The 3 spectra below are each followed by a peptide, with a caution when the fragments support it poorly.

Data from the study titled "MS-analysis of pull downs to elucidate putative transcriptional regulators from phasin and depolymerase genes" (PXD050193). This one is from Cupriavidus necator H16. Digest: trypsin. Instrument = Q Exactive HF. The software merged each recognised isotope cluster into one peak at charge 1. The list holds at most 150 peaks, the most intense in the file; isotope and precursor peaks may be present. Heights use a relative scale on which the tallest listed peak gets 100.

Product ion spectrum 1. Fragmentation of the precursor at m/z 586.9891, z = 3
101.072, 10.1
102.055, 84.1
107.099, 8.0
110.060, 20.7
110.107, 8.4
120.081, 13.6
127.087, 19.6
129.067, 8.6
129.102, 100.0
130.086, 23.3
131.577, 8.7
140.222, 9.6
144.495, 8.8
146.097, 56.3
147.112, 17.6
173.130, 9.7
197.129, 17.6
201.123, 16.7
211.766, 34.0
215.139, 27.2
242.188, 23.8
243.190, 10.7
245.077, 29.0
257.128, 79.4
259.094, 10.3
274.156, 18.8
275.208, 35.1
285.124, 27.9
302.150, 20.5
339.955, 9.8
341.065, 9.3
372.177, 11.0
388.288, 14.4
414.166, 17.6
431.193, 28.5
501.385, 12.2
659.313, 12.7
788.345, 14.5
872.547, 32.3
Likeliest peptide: (+26)-QFEIDEVEELLLKK (medium, 80%)
Measured neutral mass: 1757.945 Da
Explained peaks:
y1 147.112
y2 275.208
y3 388.288
y4 501.385
y7 872.547
b2 302.150
b3 431.193
b5 659.313
b6 788.345
y1-H2O 129.102
y1-NH3 130.086
b2-NH3 285.124
b3-NH3 414.166
a1 127.087
a2 274.156
int EEL 372.177
immonium Q 101.072
immonium E 102.055
immonium F 120.081

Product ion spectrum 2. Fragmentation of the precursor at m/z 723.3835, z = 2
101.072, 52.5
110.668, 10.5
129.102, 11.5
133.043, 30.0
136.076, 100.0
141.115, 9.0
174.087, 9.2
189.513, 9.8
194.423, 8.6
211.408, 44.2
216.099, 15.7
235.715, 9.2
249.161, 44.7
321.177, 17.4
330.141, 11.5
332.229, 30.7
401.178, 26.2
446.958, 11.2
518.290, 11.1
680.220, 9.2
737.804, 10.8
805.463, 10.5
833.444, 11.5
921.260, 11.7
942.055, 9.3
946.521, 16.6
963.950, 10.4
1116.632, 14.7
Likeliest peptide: NSQAVIDSIADK(cam)K (medium, 75%)
Measured neutral mass: 1444.752 Da
Explained peaks:
y2 332.229
y4 518.290
y7 833.444
y8 946.521
y10 1116.632
b3 330.141
b4 401.178
y1-H2O 129.102
a2 174.087
immonium Q 101.072

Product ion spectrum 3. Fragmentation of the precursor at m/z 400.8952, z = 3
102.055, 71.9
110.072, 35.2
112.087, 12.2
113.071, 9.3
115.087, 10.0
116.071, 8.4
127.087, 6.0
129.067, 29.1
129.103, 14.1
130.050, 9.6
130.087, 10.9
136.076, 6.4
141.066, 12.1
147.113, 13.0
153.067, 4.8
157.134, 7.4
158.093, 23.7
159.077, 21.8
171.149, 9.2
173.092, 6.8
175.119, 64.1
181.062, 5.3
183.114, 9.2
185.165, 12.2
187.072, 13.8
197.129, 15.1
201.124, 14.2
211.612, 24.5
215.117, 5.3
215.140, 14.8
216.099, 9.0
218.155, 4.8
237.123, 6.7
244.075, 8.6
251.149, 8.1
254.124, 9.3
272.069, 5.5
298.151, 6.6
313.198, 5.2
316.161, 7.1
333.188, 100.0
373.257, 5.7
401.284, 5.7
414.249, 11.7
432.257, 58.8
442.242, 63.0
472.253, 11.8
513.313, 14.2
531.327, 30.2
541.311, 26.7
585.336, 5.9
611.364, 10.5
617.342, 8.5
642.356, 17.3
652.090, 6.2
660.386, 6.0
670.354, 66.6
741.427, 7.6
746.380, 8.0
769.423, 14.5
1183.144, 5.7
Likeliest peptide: (cam)-RVEVEVVGTR (medium, 70%)
Measured neutral mass: 1199.664 Da
Explained peaks:
y1 175.119
y3 333.188
y4 432.257
y5 531.327
b2 313.198
b3 442.242
b4 541.311
b5 670.354
b6 769.423
y1-NH3 158.093
y3-NH3 316.161
y5-H2O 513.313
y6-H2O 642.356
y7-H2O 741.427
a3 414.249
int GT-H2O 141.066
int GT 159.077
immonium E 102.055
immonium R-NH3 112.087